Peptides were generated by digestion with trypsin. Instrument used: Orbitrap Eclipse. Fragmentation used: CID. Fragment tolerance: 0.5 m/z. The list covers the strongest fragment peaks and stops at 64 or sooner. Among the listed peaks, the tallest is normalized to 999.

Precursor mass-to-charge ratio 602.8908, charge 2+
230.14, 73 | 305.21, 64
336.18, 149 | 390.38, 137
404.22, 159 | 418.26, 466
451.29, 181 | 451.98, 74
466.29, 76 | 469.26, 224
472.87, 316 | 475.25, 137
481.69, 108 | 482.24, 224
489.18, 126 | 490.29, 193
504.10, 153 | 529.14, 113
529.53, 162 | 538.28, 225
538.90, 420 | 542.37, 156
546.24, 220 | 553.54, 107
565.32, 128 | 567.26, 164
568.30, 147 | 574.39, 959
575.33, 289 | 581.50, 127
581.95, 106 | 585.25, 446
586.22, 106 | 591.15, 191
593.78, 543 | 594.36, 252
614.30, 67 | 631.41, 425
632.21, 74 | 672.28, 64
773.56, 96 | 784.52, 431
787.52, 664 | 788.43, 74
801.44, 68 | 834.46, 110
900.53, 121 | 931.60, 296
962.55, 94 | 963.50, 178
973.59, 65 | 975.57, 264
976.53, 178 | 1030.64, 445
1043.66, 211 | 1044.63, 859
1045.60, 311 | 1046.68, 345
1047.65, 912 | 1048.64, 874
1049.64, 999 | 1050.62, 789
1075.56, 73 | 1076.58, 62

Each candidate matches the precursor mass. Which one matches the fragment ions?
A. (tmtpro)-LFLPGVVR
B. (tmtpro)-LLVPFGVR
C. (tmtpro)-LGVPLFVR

C, peptide (tmtpro)-LGVPLFVR. The counts of b and y ions that match are 5 for A, 5 for B and 8 for C.

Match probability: 99%
Peaks accounted for:
- b3, 574.39
- y7, 787.52
- precursor-H2O²⁺, 593.78
- b1, 418.26
- b7, 1030.64
- b5, 784.52
- y5, 631.41
- b6, 931.60
- b3 M+1, 575.33
- y3-NH3, 404.22
- a1, 390.38
- b2, 475.25
- y5 M+1, 632.21
- y7 M+1, 788.43
- y5-NH3, 614.30